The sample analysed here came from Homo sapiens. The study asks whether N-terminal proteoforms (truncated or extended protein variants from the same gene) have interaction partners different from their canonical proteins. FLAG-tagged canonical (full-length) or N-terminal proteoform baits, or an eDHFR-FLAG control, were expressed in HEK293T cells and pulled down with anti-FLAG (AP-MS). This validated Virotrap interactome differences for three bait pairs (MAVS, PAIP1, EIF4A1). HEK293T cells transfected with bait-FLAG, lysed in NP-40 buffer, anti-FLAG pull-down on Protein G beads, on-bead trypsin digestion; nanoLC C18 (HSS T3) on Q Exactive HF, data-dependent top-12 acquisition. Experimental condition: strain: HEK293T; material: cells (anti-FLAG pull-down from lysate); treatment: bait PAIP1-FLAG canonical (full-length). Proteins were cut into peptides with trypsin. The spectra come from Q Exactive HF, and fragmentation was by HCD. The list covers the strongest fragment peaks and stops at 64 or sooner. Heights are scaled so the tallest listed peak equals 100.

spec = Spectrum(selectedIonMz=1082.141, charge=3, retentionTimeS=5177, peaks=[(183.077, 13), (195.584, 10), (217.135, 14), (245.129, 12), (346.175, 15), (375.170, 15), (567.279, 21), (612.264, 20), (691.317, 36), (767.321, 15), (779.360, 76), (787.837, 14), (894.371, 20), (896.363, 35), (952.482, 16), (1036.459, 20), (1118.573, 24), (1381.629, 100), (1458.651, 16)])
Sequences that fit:
  PNYFMNEPTFYTSDGVPFTAADPDYQEK (fairly high)
Modified residues: none | Elemental formula: C148H202N32O49S | Theoretical neutral mass: 3243.4019 Da | Cleavages seen: 7 of 27 | From protein: Polyadenylate-binding protein-interacting protein 1 (PAIP1, Q9H074) | Position in protein: 395-422 | Protein's organism: Homo sapiens | Measured neutral mass: 3243.401 Da | Order taken from the database: P1-Y3, F4-N6, P8-V16, P17-T19, A20-D22, P23-D24, Y25-K28
Fragment assignments: y12 1381.629; y6 779.360; y12++ 691.317; b7 896.363; y4 567.279; y9 1036.459; internal PTF 346.175; b3 375.170; b6 767.321; internal PF-CO 217.135; internal PF 245.129